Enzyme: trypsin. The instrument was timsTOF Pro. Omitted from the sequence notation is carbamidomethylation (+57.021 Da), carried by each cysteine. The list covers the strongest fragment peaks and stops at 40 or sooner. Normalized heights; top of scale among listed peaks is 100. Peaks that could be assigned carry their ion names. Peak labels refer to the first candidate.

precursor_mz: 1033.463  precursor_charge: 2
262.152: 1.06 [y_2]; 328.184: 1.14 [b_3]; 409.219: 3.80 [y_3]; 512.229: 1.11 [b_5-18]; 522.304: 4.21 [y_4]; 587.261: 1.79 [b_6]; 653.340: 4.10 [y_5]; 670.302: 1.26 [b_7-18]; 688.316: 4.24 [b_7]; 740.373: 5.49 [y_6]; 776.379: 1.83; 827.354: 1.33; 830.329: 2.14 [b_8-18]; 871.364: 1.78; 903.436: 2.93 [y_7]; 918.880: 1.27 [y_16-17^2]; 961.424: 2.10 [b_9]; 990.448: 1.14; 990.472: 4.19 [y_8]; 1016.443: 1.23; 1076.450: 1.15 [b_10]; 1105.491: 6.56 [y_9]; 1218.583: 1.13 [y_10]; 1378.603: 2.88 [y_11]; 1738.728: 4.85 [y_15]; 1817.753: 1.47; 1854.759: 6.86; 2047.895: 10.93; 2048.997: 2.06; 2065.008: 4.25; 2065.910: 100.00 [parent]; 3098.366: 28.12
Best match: LVDSDGTCLDSYSMIFSR
Conf.: 99%
PTMs: only the fixed ones; Formula: C87H136N22O32S2; Share of listed intensity explained: 72%